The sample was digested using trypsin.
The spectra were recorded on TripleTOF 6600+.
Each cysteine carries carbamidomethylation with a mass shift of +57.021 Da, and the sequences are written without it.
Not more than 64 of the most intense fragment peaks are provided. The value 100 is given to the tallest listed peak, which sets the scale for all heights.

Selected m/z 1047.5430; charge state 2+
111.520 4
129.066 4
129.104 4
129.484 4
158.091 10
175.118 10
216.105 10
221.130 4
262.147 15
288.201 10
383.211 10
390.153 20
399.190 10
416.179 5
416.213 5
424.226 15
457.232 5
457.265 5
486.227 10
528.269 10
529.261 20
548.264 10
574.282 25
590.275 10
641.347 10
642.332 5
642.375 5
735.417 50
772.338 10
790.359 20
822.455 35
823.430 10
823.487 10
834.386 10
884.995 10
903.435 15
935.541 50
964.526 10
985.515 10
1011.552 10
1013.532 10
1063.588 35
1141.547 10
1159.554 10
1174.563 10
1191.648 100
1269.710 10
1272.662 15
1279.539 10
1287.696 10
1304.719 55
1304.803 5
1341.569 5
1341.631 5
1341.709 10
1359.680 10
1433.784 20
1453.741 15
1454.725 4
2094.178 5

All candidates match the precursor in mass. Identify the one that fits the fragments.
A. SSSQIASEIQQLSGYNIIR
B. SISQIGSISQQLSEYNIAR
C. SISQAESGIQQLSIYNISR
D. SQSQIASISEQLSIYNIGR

Which one? A, SSSQIASEIQQLSGYNIIR. Matched b and y fragment ions: 15 for A, 2 for B, 3 for C and 8 for D.

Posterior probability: 0.99
Peak labels:
y10	1191.648
y11	1304.719
y6	735.417
y8	935.541
y7	822.455
y9	1063.588
b6	574.282
b8	790.359
y12	1433.784
b9	903.435
b12	1272.662
y1-NH3	158.091
y1	175.118
y2	288.201
b5-NH3	486.227
b8-H2O	772.338
b11-H2O	1141.547
b11	1159.554
y11-NH3	1287.696
b13	1359.680
SSQI internal	416.213